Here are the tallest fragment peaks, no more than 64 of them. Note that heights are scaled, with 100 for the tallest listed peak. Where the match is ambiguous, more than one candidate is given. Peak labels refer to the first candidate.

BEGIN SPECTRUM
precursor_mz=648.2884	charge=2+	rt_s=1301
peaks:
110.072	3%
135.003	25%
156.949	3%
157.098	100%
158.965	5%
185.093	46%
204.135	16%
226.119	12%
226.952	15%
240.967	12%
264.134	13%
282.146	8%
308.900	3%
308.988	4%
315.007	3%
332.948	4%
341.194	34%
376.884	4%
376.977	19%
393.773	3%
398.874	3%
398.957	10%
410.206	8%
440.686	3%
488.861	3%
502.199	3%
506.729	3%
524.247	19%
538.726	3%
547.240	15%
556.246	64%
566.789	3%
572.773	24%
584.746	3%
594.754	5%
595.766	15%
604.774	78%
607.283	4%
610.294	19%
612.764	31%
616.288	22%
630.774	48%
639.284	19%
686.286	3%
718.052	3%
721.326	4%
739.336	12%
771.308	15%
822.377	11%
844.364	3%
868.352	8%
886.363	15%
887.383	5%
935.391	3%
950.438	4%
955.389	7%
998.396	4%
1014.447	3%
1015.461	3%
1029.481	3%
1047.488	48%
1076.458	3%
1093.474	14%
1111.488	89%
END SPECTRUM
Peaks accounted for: y_2 (204.14), y_3 (341.19), y_6 (610.29), y_7 (739.34), y_8 (886.36), y_9 (1014.45), y_10 (1111.49), y_10²⁺ (556.25), y_11²⁺ (604.77), b_2 (185.09), b_3 (282.15), b_4 (410.21), b_6 (686.29), b_9 (955.39), y_7-H2O (721.33), y_8-CH4SO (822.38), y_8-H2O (868.35), y_9-CH4SO (950.44), y_10-CH4SO (1047.49), y_10-H2O (1093.47), y_10-CH4SO²⁺ (524.25), y_10-H2O²⁺ (547.24), y_11-CH4SO²⁺ (572.77), y_11-H2O²⁺ (595.77), b_3-H2O (264.13), a_2 (157.10), prec-CH4SO²⁺ (616.29), prec-H2O²⁺ (639.28), int(PQ) (226.12), int(PQM(ox)E) (502.20), imm(H) (110.07)
Sequences that fit: {"SPPQM(ox)EGPDHGK": "very strong, 99%"}
Modifications: oxidation on M5
Monoisotopic mass: 1294.5612 Da
Precursor error: +0.8 ppm
Intensity explained: 74%
Bonds covered: 8 of 11
Source protein: Nicotinamide/nicotinic acid mononucleotide adenylyltransferase 3 (NMNAT3, Q96T66)
Precursor neutral mass: 1294.562 Da

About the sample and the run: Organism of origin: Homo sapiens. The peptides come from proteins digested with trypsin. MS2 fragmentation method: HCD.